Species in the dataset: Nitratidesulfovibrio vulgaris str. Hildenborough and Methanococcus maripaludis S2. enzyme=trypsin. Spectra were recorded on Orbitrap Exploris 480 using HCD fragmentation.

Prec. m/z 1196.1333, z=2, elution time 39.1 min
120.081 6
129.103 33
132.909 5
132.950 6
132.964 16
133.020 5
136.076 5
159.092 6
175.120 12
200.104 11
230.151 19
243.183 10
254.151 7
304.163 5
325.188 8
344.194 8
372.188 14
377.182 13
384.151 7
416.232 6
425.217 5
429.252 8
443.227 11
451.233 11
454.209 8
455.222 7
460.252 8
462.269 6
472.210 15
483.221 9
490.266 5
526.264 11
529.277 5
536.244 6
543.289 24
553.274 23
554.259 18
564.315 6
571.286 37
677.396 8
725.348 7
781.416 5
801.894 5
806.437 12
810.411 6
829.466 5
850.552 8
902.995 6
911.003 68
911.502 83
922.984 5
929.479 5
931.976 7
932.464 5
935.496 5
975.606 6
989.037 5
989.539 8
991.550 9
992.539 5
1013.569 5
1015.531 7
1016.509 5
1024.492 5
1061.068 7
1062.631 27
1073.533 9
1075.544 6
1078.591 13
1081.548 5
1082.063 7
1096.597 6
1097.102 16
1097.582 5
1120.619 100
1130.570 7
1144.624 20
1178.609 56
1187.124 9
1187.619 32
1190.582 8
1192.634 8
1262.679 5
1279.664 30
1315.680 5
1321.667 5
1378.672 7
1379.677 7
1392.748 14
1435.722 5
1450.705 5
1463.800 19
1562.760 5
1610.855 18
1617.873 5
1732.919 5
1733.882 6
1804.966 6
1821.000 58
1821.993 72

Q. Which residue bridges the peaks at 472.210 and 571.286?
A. The separation is 99.076, consistent with valine (V) at residue mass 99.068.

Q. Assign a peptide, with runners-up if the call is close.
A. AQAGSGVPIFALSNSGKELLFER [probable, 90%]

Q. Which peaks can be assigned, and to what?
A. 120.081 [imm. F] | 175.120 [y1] | 200.104 [b2] | 254.151 [internal-GVP] | 304.163 [y2] | 429.252 [internal-PIFA] | 451.233 [y3] | 454.209 [b6-H2O] | 472.210 [b6] | 543.289 [a7] | 553.274 [b7-H2O] | 554.259 [b7-NH3] | 564.315 [y4] | 571.286 [b7] | 677.396 [y5] | 781.416 [b9] | 806.437 [y6] | 911.003 [y16(2+)] | 911.502 [y16(2+) M+1] | 989.037 [y18(2+)] | 989.539 [y18(2+) M+1] | 991.550 [y8] | 1061.068 [y20(2+)] | 1078.591 [y9] | 1096.597 [y21(2+)] | 1097.102 [y21(2+) M+1] | 1187.124 [precursor-H2O(2+)] | 1187.619 [precursor-NH3(2+)] | 1192.634 [y10] | 1279.664 [y11] | 1392.748 [y12] | 1463.800 [y13] | 1610.855 [y14] | 1821.000 [y16] | 1821.993 [y16 M+1]

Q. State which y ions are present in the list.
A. y1, y2, y3, y4, y5, y6, y8, y9, y10, y11, y12, y13, y14, y16, y18, y20 and y21.

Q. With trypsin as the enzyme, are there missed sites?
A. Yes, 1; the enzyme did not cut after K17.